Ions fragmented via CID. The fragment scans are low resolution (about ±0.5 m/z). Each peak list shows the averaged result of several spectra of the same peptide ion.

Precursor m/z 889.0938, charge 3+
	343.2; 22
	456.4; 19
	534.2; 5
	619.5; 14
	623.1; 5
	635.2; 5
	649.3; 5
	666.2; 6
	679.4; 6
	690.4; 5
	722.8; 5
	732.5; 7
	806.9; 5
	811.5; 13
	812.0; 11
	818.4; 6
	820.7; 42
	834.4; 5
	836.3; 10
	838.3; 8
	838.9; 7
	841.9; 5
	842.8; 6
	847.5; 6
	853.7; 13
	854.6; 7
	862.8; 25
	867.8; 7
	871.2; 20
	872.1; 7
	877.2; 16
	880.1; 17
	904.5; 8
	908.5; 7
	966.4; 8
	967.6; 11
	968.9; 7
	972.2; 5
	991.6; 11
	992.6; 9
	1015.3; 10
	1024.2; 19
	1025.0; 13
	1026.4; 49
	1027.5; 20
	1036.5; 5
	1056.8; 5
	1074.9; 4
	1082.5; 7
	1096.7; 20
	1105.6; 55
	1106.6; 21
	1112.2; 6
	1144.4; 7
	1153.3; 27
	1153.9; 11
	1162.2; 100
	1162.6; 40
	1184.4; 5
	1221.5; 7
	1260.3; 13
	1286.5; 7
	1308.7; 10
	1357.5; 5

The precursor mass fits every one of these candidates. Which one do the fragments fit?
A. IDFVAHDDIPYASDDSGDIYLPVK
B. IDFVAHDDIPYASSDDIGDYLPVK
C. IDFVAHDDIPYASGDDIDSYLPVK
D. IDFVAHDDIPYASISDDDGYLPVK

Candidate A. b and y ions matched: 24 for A, 20 for B, 18 for C and 19 for D.

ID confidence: secure
Assigned peaks:
- 1162.2: b21++
- 1105.6: b20++
- 1026.4: b9+
- 820.7: y15++
- 1153.3: b21-H2O++
- 343.2: y3+
- 1027.5: b9+ isotope
- 456.4: y4+
- 1024.2: b19++
- 877.2: y16++
- 619.5: y5+
- 811.5: y15-H2O++
- 1260.3: b23++
- 991.6: y9+
- 967.6: b18++
- 1308.7: y12+
- 992.6: y9+ isotope
- 838.3: b15++
- 904.5: y8+
- 1286.5: b11+
- 732.5: y6+
- 1221.5: y11+
- 679.4: b12++
- 847.5: y7+
- 722.8: b13++
- 690.4: y13++
- 1357.5: b12+